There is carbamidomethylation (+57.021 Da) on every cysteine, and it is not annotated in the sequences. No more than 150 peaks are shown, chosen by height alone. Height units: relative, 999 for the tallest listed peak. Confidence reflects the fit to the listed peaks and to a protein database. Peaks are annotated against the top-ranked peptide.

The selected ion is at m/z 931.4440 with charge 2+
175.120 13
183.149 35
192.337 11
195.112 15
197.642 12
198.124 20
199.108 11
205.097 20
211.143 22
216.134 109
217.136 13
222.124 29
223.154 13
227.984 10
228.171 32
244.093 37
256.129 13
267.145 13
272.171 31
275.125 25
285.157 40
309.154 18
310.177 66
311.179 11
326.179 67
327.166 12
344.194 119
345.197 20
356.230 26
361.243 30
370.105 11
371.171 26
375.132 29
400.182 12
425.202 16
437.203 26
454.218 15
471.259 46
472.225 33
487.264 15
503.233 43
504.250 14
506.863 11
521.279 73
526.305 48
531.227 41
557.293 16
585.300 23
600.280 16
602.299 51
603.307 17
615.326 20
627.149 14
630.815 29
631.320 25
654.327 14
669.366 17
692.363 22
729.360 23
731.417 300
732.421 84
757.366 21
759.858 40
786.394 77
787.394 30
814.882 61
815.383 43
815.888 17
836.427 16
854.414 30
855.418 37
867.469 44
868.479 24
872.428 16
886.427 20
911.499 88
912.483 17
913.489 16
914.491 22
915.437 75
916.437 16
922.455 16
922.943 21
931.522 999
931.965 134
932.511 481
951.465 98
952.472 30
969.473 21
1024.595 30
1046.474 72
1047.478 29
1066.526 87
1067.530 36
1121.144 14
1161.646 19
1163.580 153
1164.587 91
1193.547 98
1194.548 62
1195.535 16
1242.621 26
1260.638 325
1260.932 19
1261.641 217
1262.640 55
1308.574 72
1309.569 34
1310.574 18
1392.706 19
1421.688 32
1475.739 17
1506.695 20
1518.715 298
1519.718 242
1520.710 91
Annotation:
m/z 1518.715: y13
m/z 1519.718: y13 M+1
m/z 344.194: b3
m/z 216.134: b2
m/z 1193.547: y10
m/z 1520.710: y13 M+2
m/z 786.394: y7
m/z 915.437: y8
m/z 1308.574: y11
m/z 1046.474: y9
m/z 326.179: b3-H2O
m/z 1194.548: y10 M+1
m/z 814.882: y14-H2O²⁺
m/z 815.383: y14-H2O²⁺ M+1
m/z 759.858: y13²⁺
m/z 1309.569: y11 M+1
m/z 272.171: y2
m/z 787.394: y7 M+1
m/z 1047.478: y9 M+1
m/z 729.360: y6
m/z 922.943: precursor-NH3²⁺
m/z 615.326: y5
m/z 198.124: b2-H2O
m/z 345.197: b3 M+1
m/z 1310.574: y11 M+2
m/z 669.366: b6
m/z 815.888: y14-H2O²⁺ M+2
m/z 916.437: y8 M+1
m/z 922.455: precursor-H2O²⁺
m/z 487.264: y4
m/z 217.136: b2 M+1
m/z 175.120: y1
m/z 327.166: b3-NH3
m/z 199.108: b2-NH3
Assignment: SKQPLDFMEGNQNTPR (prob. 0.99)
Molecular formula: C78H124N24O27S | Precursor mass error: -2.9 ppm | Share of listed intensity explained: 28% | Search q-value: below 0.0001 | Protein: Inactive phospholipase C-like protein 1 (PLCL1, Q15111) | Location: 225-240 | Protein's organism: Homo sapiens | Observed mass: 1860.873 Da | Order taken from the database: S1-K2, P4-L5, N13-T14

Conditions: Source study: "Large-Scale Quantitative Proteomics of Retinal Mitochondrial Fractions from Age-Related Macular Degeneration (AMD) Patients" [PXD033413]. Source species: Homo sapiens. Cleaved with trypsin. The instrument was Orbitrap Fusion Lumos.